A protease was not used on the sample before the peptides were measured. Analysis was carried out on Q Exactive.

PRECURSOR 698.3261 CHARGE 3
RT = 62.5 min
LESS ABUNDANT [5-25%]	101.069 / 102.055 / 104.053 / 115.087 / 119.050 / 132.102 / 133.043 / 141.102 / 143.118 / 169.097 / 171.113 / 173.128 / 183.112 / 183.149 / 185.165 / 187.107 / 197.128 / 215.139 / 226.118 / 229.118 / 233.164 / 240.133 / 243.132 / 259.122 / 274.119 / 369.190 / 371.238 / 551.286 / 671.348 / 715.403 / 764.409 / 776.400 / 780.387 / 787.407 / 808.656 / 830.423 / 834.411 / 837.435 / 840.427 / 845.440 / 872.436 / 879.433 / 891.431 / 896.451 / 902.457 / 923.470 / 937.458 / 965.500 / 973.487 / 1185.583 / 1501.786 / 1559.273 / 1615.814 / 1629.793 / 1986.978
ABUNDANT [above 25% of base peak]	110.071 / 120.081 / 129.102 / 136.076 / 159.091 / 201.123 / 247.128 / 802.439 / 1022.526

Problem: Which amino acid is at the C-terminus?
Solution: Leucine or isoleucine, written L/I.

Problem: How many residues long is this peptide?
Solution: The peptide is 17 residues long.

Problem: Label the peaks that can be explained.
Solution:
  132.102 y1+ +L
  247.128 y2+ +D
  715.403 y6+
  802.439 y7+ +S
  965.500 y8+ +Y
  1022.526 y9+ +G
  1185.583 y10+ +Y
  201.123 b2+ +IS
  229.118 y2-H2O+
  183.112 b2-H2O+
  369.190 b3-H2O+
  173.128 a2+
  102.055 immonium E
  136.076 immonium Y
  159.091 immonium W

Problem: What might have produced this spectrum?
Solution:
#1 ISWYDNEYGYSNRVVDL 99%